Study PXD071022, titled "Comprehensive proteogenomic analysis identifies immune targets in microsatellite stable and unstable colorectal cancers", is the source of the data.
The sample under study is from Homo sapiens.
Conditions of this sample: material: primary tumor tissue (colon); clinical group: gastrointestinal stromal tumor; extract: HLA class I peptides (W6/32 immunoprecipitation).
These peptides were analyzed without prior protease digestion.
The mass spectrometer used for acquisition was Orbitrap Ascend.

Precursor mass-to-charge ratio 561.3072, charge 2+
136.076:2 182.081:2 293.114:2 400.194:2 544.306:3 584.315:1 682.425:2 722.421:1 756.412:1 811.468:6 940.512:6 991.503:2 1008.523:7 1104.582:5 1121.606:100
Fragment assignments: 722.421 (y6); 400.194 (b3 +RQD); 756.412 (b6 +TVR); 1121.606 (precursor)
Likeliest peptide: RQDTVRSFL, 90%
PTMs: none | Bond coverage: 2 of 8 | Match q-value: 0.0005 | Protein match: Tubulin-folding cofactor B (TBCB, Q99426) | Protein positions: 117-125 | Organism: Homo sapiens | Observed mass: 1120.600 Da